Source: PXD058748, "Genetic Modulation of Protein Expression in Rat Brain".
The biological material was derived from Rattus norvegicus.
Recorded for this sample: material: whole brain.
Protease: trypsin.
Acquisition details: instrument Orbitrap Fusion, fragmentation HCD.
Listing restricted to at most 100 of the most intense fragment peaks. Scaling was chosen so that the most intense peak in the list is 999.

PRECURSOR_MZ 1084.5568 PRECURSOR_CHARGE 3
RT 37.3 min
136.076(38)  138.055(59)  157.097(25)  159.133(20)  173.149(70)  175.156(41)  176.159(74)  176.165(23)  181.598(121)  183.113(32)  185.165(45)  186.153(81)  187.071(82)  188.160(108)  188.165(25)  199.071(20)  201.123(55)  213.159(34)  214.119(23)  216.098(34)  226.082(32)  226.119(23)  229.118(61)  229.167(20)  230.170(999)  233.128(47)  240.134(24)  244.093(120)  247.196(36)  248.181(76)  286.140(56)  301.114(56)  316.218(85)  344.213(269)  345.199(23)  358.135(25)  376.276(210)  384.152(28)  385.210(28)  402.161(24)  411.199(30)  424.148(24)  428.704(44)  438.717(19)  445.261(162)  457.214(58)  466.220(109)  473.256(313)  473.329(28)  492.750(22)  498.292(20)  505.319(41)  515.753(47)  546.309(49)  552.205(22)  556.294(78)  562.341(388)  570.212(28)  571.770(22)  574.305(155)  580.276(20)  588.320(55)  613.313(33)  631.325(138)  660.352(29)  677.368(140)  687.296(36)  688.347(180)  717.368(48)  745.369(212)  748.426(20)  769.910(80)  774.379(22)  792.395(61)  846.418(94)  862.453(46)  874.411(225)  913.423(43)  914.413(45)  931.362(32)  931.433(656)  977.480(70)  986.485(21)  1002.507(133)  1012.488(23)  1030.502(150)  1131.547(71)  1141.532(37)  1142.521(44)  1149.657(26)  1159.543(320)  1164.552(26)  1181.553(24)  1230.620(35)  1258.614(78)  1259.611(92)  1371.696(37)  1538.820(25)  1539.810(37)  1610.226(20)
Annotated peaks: imm. Y = 136.076, GV internal = 157.097, VL-CO internal = 185.165, GE internal = 187.071, VE-CO internal = 201.123, VL internal = 213.159, VN internal = 214.119, TGG internal = 216.098, NE-H2O internal = 226.082, VE internal = 229.118, intact tag = 230.170, NE internal = 244.093, EGV internal = 286.140, GGGE internal = 301.114, a1 = 316.218, b1 = 344.213, y1 = 376.276, GVEV internal = 385.210, a2 = 445.261, b2 = 473.256, y2 = 505.319, a3 = 546.309, b3-H2O = 556.294, y3 = 562.341, b3 = 574.305, K[TMT6plex]DD internal = 588.320, b4-H2O = 613.313, b4 = 631.325, a5 = 660.352, y4 = 677.368, b5 = 688.347, b6 = 745.369, y9²⁺ = 769.910, y5-H2O = 774.379, y5 = 792.395, a7 = 846.418, PYEK[TMT6plex]D internal = 862.453, b7 = 874.411, b8-H2O = 913.423, b8-NH3 = 914.413, b8 = 931.433, PYEK[TMT6plex]DD internal = 977.480, a9 = 1002.507, b9-H2O = 1012.488, b9 = 1030.502, a10 = 1131.547, b10-H2O = 1141.532, b10-NH3 = 1142.521, y6 = 1149.657, b10 = 1159.543, a11 = 1230.620, b11 = 1258.614, b11 M+1 = 1259.611, b12 = 1371.696, y9 = 1538.820
Shortlist:
- [TMT6plex]-NETGGGEGVEVLVNEPYEK[TMT6plex]DDGEK[TMT6plex] [very strong, 99%]
Mods: a TMT 6/10/11-plex tag on the N-terminus, a TMT 6/10/11-plex tag on K19 and a TMT 6/10/11-plex tag on K24; Formula: C131[13C]12H226N31[15N]3O51; Theoretical neutral mass: 3250.6450 Da; Mass error: +1.1 ppm; Share of listed intensity explained: 79%; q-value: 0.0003; From protein: Phosphatidylinositol transfer protein alpha isoform (Pitpna, P16446); Protein positions: 32-55; Observed mass: 3250.649 Da